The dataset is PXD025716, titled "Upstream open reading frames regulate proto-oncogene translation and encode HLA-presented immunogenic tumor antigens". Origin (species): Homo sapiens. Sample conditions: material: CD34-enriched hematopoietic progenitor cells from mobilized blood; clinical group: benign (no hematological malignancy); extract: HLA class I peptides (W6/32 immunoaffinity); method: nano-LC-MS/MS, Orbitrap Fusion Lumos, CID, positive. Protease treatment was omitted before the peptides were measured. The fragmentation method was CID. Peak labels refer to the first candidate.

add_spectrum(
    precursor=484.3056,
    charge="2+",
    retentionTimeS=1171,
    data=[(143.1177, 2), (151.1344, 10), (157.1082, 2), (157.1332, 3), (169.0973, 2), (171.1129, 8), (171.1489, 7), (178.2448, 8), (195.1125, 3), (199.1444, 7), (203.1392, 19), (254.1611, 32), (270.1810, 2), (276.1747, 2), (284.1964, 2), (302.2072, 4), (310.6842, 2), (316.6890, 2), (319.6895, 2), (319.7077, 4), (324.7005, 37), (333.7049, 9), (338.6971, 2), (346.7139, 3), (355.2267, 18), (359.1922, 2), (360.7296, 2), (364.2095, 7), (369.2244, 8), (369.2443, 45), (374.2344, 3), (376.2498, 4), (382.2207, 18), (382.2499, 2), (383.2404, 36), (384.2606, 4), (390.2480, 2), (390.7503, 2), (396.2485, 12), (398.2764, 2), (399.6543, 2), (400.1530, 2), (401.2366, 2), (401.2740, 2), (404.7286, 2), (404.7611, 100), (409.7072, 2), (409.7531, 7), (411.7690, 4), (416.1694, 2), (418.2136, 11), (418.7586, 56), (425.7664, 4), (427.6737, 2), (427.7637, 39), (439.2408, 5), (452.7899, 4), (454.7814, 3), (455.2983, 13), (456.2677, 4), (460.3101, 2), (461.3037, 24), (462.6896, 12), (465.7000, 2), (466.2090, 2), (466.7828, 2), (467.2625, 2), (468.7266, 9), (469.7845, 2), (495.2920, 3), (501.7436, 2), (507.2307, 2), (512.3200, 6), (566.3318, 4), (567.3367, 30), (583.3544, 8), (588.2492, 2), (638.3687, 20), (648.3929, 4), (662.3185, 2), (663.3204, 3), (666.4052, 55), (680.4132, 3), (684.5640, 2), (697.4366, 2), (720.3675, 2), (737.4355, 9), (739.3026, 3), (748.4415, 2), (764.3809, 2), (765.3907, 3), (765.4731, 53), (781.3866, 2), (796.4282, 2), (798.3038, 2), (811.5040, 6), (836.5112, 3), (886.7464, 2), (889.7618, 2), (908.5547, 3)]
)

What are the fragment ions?
203.1392 y2; 302.2072 y3; 401.2740 y4; 811.5040 y8; 254.1611 b2; 382.2207 b3; 439.2408 b4; 567.3367 b5; 666.4052 b6; 333.7049 b6++; 765.4731 b7; 383.2404 b7++; 836.5112 b8; 418.7586 b8++; 284.1964 y3-H2O; 364.2095 b3-H2O; 648.3929 b6-H2O; 324.7005 b6-H2O++; 748.4415 b7-NH3; 374.2344 b7-H2O++; 409.7531 b8-H2O++; 143.1177 VA-CO internal; 171.1129 VA internal; 171.1489 VV-CO internal; 199.1444 VV internal; 270.1810 VVA internal; 384.2606 GKVV internal; 398.2764 KVVA internal

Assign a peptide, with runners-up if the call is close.
RPQGKVVAL (prob. 99%)

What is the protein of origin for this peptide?
Zinc finger protein 770 (ZNF770, Q6IQ21), residues 679 to 687.

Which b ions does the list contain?
b2, b3, b4, b5, b6, b7 and b8.

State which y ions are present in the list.
y2, y3, y4 and y8.

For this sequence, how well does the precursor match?
The calculated value is m/z 484.3060, and the resulting error is -0.8 ppm.